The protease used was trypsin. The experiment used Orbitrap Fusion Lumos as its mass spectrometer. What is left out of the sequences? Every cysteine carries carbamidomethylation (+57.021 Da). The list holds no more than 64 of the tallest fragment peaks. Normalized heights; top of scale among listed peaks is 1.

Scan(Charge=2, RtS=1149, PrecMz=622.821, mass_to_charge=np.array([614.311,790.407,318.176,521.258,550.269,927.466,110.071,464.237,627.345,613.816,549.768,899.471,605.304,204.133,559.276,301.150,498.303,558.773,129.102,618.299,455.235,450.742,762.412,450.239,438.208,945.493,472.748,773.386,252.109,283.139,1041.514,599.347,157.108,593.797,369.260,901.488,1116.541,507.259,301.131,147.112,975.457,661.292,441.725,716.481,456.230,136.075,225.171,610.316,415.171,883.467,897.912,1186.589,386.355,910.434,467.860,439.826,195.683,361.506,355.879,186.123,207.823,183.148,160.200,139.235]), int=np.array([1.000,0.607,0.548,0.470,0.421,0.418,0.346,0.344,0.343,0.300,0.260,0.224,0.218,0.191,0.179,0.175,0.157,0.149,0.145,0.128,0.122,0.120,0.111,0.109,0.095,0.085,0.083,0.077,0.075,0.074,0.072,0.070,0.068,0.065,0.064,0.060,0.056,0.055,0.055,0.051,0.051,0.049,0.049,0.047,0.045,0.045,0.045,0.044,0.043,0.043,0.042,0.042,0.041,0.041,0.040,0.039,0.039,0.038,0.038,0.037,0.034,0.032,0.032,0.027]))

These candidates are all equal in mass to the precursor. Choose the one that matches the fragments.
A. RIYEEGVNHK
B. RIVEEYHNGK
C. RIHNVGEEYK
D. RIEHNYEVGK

B
In terms of matched b and y ions, the counts are 3 for A, 15 for B, 3 for C and 6 for D.

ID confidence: almost certain
Peak labels: H immonium 110.07, y1-H2O 129.10, Y immonium 136.08, y1 147.11, y2-H2O 186.12, y2 204.13, int. HN 252.11, int. YH 301.13, y3-NH3 301.15, y3 318.18, b3 369.26, int. YHN 415.17, y4-NH3 438.21, y4 455.24, b7(2+) 464.24, b4 498.30, b8(2+) 521.26, b9(2+) 549.77, a5 599.35, b5-NH3 610.32, precursor-H2O(2+) 613.82, precursor-NH3(2+) 614.31, y5 618.30, b5 627.35, a6 762.41, b6-NH3 773.39, b6 790.41, a7 899.47, b7-NH3 910.43, b7 927.47, y8 975.46, b8 1041.51